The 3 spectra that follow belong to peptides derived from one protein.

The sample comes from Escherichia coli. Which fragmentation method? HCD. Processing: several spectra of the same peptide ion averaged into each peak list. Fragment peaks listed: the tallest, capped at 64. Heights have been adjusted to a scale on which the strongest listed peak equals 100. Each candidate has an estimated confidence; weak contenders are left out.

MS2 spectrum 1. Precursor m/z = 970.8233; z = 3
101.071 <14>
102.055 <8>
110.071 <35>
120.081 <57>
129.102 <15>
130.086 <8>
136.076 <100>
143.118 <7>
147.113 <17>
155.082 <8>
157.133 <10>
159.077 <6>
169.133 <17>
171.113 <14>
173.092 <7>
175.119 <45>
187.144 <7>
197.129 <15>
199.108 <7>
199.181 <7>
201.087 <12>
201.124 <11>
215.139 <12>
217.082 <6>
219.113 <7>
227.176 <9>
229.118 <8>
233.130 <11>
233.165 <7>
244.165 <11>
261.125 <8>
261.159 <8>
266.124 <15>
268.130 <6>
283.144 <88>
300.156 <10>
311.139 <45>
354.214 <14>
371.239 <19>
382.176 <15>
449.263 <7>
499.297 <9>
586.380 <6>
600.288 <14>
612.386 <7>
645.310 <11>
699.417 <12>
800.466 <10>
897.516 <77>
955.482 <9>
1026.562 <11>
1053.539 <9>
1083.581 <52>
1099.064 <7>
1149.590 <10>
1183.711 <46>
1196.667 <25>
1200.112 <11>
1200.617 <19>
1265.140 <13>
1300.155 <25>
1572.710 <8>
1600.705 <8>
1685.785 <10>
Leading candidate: YFAETTALRPDC(+162.05)AIIGEPTSLQPVR, 99%
What each peak is: 101.07 imm. Q; 102.06 imm. E; 120.08 imm. F; 136.08 imm. Y; 143.12 int IG-CO; 155.08 int TA-H2O; 169.13 int PV-CO; 171.11 int IG; 173.09 int TA; 175.12 y(1)+; 197.13 int PV; 199.11 int PT; 199.18 int II-CO; 201.09 int AE; 201.12 int SL; 219.11 int FA; 227.18 int II; 283.14 a(2)+; 300.16 int IGE; 311.14 b(2)+; 354.21 y(3)-NH3+; 371.24 y(3)+; 382.18 b(3)+; 449.26 y(8)++; 499.30 y(4)+; 612.39 y(5)+; 699.42 y(6)+; 800.47 y(7)+; 897.52 y(8)+; 1026.56 y(9)+; 1053.54 b(9)+; 1083.58 y(10)+; 1196.67 y(11)+; 1200.62 y(21)++; 1265.14 y(22)++

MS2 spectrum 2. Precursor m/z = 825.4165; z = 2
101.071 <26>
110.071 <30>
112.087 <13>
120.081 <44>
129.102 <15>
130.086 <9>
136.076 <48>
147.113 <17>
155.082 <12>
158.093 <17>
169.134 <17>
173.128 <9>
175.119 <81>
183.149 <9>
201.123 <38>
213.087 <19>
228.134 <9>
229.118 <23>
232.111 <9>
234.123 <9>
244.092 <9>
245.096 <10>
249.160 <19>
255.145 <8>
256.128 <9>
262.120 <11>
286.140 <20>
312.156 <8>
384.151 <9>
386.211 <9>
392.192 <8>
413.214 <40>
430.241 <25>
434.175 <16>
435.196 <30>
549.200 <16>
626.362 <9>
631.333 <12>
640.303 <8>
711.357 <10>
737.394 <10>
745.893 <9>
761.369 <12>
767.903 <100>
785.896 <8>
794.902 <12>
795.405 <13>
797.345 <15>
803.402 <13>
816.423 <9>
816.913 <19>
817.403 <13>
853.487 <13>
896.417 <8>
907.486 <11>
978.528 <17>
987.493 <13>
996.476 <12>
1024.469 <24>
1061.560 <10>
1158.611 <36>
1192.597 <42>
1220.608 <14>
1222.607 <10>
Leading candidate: DLGFNVEVQPVPGTR and a sodium ion in place of a proton (+21.982 Da), position not fixed by the fragments, 99%
What each peak is: 101.07 imm. Q; 112.09 imm. R-NH3; 120.08 imm. F; 155.08 int PG; 158.09 y(1)-NH3+; 175.12 y(1)+; 201.12 a(2)+; 228.13 int VQ; 229.12 b(2)+; 234.12 int FN-CO; 256.13 int PGT; 262.12 int FN; 286.14 b(3)+; 413.21 y(4)-NH3+; 430.24 y(4)+; 626.36 y(6)+; 711.36 y(13)++; 737.39 y(7)-NH3+; 767.90 y(14)++; 797.35 b(7)+; 853.49 y(8)+; 896.42 b(8)+; 987.49 y(9)-NH3+; 996.48 a(9)+; 1024.47 b(9)+

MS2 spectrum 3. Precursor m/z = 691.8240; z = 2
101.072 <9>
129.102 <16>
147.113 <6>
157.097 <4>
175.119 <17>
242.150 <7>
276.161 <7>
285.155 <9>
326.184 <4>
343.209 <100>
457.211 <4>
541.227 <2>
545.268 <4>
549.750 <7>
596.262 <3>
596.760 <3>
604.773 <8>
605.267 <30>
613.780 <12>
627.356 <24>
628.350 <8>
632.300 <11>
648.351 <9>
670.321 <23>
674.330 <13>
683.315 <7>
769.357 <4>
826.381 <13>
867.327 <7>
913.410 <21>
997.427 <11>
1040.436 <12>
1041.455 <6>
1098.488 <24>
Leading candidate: (+43.01)-IQGQSGHSSDPAR, 99%
What each peak is: 101.07 imm. Q; 129.10 a(1)+; 157.10 b(1)+; 175.12 y(1)+; 285.16 b(2)+; 326.18 y(3)-NH3+; 343.21 y(3)+; 457.21 y(9)++; 545.27 y(5)+; 549.75 y(11)++; 604.77 b(12)++; 605.27 y(12)-NH3++; 613.78 y(12)++; 632.30 y(6)+; 683.32 parent-NH3++; 769.36 y(7)+; 826.38 y(8)+; 913.41 y(9)+; 1040.44 b(10)+; 1041.46 b(10)+ iso1; 1098.49 y(11)+

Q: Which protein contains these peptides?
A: Acetylornithine deacetylase (argE, P23908).

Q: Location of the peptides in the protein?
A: DLGFNVEVQPVPGTR (45-59), YFAETTALRPDCAIIGEPTSLQPVR (153-177), IQGQSGHSSDPAR (189-201).

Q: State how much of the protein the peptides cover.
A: Covered residues: 53/383 (14%).